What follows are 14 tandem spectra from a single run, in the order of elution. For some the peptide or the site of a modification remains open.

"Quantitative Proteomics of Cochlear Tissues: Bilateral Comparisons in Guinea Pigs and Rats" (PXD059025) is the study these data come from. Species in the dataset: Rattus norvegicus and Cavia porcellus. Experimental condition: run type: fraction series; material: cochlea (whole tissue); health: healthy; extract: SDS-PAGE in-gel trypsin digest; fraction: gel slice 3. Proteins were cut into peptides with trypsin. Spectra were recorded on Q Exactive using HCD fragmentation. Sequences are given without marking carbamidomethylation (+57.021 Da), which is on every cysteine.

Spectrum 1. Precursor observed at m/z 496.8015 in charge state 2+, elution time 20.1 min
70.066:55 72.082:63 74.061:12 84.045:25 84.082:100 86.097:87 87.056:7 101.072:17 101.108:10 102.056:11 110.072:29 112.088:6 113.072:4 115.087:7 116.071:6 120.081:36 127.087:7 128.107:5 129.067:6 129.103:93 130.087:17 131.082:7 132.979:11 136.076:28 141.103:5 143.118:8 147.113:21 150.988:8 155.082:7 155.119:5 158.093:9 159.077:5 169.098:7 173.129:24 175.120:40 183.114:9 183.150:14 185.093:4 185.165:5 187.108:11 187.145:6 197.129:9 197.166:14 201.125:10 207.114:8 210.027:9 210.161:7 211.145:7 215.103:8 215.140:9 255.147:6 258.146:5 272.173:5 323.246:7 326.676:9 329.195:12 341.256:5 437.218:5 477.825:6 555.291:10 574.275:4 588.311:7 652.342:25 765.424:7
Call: KVLPPEGPR
Confidence in the match: 0.99
Other candidates: none found
Matched intensity: 49%
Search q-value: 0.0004
Organism: Cavia porcellus
Residues the ladder does not order: K1-V2, P5-E6
Peak labels: Imm-P 70.07, Imm-V 72.08, Imm-E-H2O 84.05, Imm-K-NH3 84.08, Imm-L/I 86.10, a1 101.11, Imm-E 102.06, Imm-R-NH3 112.09, y1-NH3 158.09, y1 175.12, b2-H2O 210.16, b2-NH3 211.15, y2-NH3 255.15, y2 272.17, b3-H2O 323.25, y6(2+) 326.68, y3 329.20, b3 341.26, y5 555.29, y6 652.34, y7 765.42

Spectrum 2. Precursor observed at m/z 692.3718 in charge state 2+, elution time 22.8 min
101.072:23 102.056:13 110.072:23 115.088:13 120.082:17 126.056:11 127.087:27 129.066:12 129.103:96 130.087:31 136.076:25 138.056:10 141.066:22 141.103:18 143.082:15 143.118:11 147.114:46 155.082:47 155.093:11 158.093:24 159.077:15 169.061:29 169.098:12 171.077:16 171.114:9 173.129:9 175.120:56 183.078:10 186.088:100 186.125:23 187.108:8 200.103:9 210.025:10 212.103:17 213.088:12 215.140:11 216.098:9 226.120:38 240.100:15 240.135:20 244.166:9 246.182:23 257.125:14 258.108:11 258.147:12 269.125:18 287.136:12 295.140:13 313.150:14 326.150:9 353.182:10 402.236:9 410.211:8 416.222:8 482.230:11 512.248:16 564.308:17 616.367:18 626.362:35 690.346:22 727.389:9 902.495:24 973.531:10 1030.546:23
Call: ANAPGASAQIQEVK
Confidence in the match: 0.99
Other candidates: none found
Matched intensity: 48%
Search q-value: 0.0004
Organism: Cavia porcellus
Residues the ladder does not order: A1-N2, S7-Q9, I10-E12
Peak labels: Imm-Q 101.07, Imm-E 102.06, y1-H2O 129.10, y1-NH3 130.09, y1 147.11, a2 158.09, b2-NH3 169.06, b2 186.09, int. GAS 216.10, int. APG 226.12, b3-NH3 240.10, y2 246.18, b3 257.13, int. SAQ-H2O 269.13, int. SAQ 287.14, int. PGAS 313.15, int. PGASAQ 512.25, y11(2+) 564.31, y5 616.37, y8 902.50, y9 973.53, y10 1030.55

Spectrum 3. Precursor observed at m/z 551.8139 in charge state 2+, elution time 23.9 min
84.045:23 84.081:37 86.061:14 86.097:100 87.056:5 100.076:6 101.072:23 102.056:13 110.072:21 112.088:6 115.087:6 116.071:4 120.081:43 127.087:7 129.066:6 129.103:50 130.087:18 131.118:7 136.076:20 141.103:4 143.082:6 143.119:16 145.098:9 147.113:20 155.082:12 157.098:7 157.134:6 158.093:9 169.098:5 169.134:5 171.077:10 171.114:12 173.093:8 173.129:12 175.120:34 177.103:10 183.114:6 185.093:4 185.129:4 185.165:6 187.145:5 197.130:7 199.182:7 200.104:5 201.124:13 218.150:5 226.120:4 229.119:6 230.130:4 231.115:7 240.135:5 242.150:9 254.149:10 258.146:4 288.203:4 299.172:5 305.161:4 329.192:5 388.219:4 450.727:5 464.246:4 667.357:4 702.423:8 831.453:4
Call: ATVEGIQASVK
Confidence in the match: 0.75
Other candidates: none found
Peak labels: Imm-E-H2O 84.05, Imm-K-NH3 84.08, Imm-L/I 86.10, Imm-Q 101.07, Imm-E 102.06, y1-H2O 129.10, y1-NH3 130.09, a2 145.10, y1 147.11, b2-H2O 155.08, b2 173.09, b3-H2O 254.15, y5-NH3(2+) 258.15, int. GIQ 299.17, y7 702.42, y8 831.45

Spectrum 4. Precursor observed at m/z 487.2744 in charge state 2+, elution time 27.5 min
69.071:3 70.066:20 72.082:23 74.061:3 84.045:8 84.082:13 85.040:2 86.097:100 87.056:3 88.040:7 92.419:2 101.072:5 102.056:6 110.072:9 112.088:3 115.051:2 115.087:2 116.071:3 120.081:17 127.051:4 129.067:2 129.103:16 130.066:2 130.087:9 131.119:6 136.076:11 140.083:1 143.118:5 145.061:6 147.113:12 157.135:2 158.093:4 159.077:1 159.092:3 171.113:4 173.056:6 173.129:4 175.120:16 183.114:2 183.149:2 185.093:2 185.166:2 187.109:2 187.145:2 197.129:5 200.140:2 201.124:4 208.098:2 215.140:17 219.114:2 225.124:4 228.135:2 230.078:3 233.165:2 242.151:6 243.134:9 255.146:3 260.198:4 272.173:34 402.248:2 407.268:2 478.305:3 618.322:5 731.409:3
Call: no confident match

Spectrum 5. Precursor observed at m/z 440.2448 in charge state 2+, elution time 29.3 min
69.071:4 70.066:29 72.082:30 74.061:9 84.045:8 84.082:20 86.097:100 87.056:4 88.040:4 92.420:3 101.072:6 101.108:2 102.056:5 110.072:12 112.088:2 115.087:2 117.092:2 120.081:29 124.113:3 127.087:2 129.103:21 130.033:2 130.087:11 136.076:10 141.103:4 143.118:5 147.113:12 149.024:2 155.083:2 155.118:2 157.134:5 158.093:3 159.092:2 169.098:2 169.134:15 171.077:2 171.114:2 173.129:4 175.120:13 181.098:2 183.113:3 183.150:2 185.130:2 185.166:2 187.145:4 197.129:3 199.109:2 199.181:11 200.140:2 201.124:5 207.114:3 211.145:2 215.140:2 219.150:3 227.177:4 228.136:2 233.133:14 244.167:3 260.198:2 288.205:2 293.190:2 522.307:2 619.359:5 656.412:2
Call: M[Oxidation]LPTFVR
Confidence in the match: 0.25
Other candidates: none found
Peak labels: Imm-P 70.07, Imm-V 72.08, Imm-T 74.06, Imm-L/I 86.10, Imm-R-NH3 112.09, Imm-F 120.08, y1-NH3 158.09, int. PT-CO 171.11, y1 175.12, int. PT-H2O 181.10, int. LP-CO 183.15, b2-CH4SO 197.13, int. PT 199.11, int. LP 211.15, a2 233.13, y4 522.31, y5 619.36

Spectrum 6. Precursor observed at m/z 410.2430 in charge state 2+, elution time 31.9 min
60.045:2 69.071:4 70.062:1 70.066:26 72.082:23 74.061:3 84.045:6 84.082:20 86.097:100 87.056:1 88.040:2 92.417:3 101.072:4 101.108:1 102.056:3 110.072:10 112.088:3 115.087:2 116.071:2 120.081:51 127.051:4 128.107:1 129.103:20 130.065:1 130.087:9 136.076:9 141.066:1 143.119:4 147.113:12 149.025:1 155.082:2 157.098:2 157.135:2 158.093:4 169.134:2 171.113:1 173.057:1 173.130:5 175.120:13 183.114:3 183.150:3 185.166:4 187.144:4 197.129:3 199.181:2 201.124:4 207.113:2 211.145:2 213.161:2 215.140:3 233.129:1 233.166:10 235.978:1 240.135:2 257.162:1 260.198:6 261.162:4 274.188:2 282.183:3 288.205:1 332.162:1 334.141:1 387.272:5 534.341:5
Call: GDIFLVR
Confidence in the match: 0.70
Other candidates: none found
Peak labels: Imm-V 72.08, Imm-L/I 86.10, Imm-D 88.04, Imm-R-NH3 112.09, Imm-F 120.08, y1-NH3 158.09, b2 173.06, y1 175.12, int. LV-CO 185.17, int. LV 213.16, int. IF-CO 233.17, y2-NH3 257.16, int. IF 261.16, y2 274.19, y3 387.27, y4 534.34

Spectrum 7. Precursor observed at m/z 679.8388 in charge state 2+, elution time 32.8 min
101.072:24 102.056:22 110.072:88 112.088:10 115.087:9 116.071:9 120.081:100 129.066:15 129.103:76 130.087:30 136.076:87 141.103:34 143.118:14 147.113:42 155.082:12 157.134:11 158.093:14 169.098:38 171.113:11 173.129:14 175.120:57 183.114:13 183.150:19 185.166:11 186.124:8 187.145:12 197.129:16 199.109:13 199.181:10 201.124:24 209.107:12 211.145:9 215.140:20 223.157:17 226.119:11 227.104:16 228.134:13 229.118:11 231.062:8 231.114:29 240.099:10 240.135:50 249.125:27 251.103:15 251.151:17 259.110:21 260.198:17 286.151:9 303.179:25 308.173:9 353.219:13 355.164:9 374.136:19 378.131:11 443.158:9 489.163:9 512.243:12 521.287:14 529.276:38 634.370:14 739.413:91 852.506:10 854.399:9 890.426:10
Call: EFDDLPLPEQR
Confidence in the match: 0.90
Other candidates: none found
Matched intensity: 34%
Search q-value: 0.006
Organism: Cavia porcellus
Residues the ladder does not order: E1-D4, P6-L7, P8-E9
Peak labels: Imm-Q 101.07, a1 102.06, Imm-R-NH3 112.09, Imm-F 120.08, y1-NH3 158.09, y1 175.12, a2 249.13, b2-H2O 259.11, y2-NH3 286.15, y2 303.18, int. PEQ 355.16, b3-H2O 374.14, int. FDD 378.13, b4-H2O 489.16, y4 529.28, y6 739.41, y7 852.51

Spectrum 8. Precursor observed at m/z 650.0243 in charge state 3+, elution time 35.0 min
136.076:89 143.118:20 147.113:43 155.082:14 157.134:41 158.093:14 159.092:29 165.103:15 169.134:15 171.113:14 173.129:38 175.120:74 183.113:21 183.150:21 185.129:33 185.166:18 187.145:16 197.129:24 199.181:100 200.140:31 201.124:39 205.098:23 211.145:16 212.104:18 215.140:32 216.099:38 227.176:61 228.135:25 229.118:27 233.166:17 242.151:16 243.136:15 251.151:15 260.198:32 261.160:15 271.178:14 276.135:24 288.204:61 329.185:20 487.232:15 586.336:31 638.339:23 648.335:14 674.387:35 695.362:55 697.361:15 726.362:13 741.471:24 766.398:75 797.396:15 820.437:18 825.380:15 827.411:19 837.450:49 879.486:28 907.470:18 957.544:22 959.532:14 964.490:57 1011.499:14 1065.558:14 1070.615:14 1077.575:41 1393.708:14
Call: LLSQLPSGSWIAGPAHTGR
Confidence in the match: 0.90
Other candidates: none found
Matched intensity: 29%
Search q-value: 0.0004
Organism: Cavia porcellus
Residues the ladder does not order: S3-L5, P6-S9, P14-G18
Peak labels: y1-NH3 158.09, Imm-W 159.09, y1 175.12, a2 199.18, b2 227.18, int. IAG 242.15, int. LSQ 329.19, y6 638.34, y7 695.36, y14(2+) 697.36, y8 766.40, y9 879.49, y10 1065.56, y14 1393.71

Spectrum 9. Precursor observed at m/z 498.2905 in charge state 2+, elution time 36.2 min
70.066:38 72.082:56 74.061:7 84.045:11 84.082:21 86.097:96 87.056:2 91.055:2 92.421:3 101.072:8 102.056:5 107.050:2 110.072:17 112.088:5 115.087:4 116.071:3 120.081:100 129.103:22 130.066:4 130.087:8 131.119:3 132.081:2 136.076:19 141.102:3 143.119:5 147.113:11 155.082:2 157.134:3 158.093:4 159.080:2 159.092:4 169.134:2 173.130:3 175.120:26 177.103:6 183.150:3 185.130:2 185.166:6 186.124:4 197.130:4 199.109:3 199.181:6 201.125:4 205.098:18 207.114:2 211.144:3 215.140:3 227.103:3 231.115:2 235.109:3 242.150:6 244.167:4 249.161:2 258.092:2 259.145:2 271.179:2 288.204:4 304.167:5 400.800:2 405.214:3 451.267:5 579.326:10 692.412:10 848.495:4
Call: FGVLQYLR
Confidence in the match: 0.99
Other candidates: none found
Matched intensity: 62%
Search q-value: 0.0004
Organism: Cavia porcellus
Residues the ladder does not order: none
Peak labels: Imm-V 72.08, Imm-Q-NH3 84.05, Imm-L/I 86.10, Imm-Q 101.07, Imm-R-NH3 112.09, Imm-F 120.08, Imm-Y 136.08, y1-NH3 158.09, y1 175.12, a2 177.10, b2 205.10, int. LQ 242.15, y2-NH3 271.18, y2 288.20, b3 304.17, int. LQY 405.21, y3 451.27, y4 579.33, y5 692.41, y7 848.50

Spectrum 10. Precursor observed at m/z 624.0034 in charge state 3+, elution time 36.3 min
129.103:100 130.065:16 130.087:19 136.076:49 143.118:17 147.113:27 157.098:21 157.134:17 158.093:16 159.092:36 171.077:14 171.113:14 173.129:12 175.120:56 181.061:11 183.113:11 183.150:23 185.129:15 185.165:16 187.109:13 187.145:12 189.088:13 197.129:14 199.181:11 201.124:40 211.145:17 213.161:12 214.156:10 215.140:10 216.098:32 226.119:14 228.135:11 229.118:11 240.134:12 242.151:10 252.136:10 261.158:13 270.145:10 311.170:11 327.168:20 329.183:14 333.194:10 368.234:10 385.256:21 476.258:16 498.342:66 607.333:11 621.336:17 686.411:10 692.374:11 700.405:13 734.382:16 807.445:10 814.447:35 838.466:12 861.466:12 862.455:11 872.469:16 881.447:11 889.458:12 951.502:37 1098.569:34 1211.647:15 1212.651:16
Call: GVTSVSQIFHNSDLPIR
Confidence in the match: 0.99
Other candidates: none found
Matched intensity: 42%
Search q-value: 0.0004
Organism: Cavia porcellus
Residues the ladder does not order: G1-V2, T3-Q7, S12-D13, P15-I16
Peak labels: a2 129.10, b2 157.10, y1-NH3 158.09, y1 175.12, b3-H2O 240.13, int. SQI-H2O 311.17, b4-H2O 327.17, int. SQI 329.18, y3-NH3 368.23, y3 385.26, y8(2+) 476.26, y4 498.34, y6 700.41, y7 814.45, y8 951.50, y9 1098.57, y10 1211.65, y10 iso1 1212.65

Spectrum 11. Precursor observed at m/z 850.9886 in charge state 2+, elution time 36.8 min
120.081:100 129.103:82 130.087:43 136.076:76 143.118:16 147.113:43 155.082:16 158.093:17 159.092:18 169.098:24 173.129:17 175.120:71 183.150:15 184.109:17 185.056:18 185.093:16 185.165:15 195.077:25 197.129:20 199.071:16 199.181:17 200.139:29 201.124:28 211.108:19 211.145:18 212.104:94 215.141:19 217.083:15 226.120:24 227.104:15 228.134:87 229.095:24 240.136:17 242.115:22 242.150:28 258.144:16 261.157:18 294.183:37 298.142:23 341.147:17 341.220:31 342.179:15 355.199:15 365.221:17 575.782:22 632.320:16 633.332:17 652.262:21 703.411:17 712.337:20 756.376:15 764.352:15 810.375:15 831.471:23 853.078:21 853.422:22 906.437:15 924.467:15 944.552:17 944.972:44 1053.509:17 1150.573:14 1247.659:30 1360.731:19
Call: VQLLSDTIQGVTATVR
Confidence in the match: 0.90
Other candidates: none found
Matched intensity: 23%
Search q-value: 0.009
Organism: Cavia porcellus
Residues the ladder does not order: V1-Q2, S5-T7, G10-V15
Peak labels: y1-NH3 158.09, y1 175.12, a2 200.14, b2-NH3 211.11, b2 228.13, int. GVT-H2O 240.14, int. GVT 258.14, b3 341.22, y7 703.41, y8 831.47, y9 944.55, y12 1247.66, y13 1360.73

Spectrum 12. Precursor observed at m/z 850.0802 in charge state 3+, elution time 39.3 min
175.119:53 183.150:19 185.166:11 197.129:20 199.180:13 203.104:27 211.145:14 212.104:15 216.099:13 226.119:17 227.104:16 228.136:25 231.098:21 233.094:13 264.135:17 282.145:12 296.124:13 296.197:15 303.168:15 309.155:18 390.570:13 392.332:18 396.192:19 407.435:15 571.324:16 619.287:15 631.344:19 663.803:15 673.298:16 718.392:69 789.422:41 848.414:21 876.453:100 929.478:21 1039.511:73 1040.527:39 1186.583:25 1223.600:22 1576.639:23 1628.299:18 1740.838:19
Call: TEWFTNPTTVNAFYSASTNQIR
Confidence in the match: 0.90
Other candidates: none found
Matched intensity: 46%
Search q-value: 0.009
Residues the ladder does not order: T1-E2, W3-A12, T18-I21
Peak labels: y1 175.12, a2 203.10, int. NP 212.10, int. TN 216.10, b2 231.10, y5 631.34, y6 718.39, y7 789.42, y8 876.45, y9 1039.51, y10 1186.58

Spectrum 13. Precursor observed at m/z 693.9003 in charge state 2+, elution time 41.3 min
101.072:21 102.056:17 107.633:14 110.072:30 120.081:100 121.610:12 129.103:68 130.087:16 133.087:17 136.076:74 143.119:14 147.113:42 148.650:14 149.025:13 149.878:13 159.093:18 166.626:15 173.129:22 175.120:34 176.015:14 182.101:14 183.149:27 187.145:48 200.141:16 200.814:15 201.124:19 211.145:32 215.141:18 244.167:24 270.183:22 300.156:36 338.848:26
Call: no peptide assigned

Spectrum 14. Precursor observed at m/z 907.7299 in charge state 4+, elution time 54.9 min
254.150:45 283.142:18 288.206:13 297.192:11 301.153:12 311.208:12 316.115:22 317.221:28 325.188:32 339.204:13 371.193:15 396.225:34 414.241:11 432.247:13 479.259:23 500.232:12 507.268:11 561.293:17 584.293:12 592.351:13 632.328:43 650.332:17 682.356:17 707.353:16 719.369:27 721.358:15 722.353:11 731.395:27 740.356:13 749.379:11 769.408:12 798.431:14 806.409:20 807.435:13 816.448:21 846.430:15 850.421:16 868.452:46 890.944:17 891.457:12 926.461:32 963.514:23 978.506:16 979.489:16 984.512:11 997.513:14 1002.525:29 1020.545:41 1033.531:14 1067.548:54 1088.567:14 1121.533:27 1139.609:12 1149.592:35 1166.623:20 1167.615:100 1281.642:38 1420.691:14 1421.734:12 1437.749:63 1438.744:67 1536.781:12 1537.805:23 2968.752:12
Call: KLDSLTTGFGFPVGAATLADEVGVDVAQHVAEDLGK
Confidence in the match: 0.99
Other candidates: none found
Matched intensity: 72%
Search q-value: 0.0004
Organism: Cavia porcellus
Residues the ladder does not order: K1-G8, P12-V13, G14-A16, T17-L18, D20-E21, G23-V24, A27-Q28, L34-K36
Peak labels: int. PVG 254.15, int. GAAT 301.15, int. ADE 316.12, y3 317.22, int. PVGA 325.19, b3-H2O 339.20, int. VGVD 371.19, int. PVGAA 396.23, y4-H2O 414.24, y4 432.25, y5 561.29, y6 632.33, b13(2+) 682.36, y14(2+) 719.37, y7 731.40, b8-H2O 798.43, b8 816.45, y8 868.45, y17(2+) 890.94, y18(2+) 926.46, b9 963.51, y9-H2O 978.51, y9-NH3 979.49, b10-H2O 1002.53, b10 1020.55, y20(2+) 1033.53, y10 1067.55, a11 1139.61, b11-H2O 1149.59, y11 1166.62, b11 1167.62, y12 1281.64, y14-NH3 1420.69, y14 1437.75, y14 iso1 1438.74, y15 1536.78